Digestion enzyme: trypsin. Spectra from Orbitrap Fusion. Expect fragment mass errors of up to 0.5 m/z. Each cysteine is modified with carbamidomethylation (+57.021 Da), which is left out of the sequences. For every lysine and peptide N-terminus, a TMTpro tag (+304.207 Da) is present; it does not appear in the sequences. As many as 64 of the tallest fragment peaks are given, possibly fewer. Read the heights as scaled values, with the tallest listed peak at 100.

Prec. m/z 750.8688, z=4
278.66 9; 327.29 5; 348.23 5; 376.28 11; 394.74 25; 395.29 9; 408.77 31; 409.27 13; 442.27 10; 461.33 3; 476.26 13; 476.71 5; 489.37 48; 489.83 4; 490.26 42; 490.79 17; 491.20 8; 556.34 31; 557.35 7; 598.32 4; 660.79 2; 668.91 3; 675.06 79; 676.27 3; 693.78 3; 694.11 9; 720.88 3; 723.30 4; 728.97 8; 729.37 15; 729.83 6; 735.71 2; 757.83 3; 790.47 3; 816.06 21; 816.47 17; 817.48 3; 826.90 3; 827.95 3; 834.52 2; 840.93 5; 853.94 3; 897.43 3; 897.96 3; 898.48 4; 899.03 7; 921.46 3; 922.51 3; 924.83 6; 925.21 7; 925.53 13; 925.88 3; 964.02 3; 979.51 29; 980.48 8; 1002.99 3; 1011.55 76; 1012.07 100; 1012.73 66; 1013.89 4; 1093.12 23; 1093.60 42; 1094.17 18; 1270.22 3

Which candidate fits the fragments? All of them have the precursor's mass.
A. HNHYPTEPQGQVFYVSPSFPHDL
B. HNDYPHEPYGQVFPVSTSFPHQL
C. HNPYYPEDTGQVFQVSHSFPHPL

Answer: C
Totals of matched b and y ions: 10 for A, 9 for B and 22 for C.

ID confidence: confident, 99%
Fragment assignments: 278.66: b2^2, 327.29: b3^2, 348.23: y3-H2O, 408.77: b4^2, 442.27: b1, 461.33: y8^2, 556.34: b2, 557.35: b2 iso1, 660.79: b8^2, 675.06: y18^3, 729.37: y19^3, 790.47: y14^2, 816.06: y21^3, 816.47: b4, 817.48: b4 iso1, 834.52: y7, 840.93: y15^2, 898.48: y16^2, 921.46: y8, 979.51: b5, 980.48: b5 iso1, 1011.55: y18^2, 1093.12: y19^2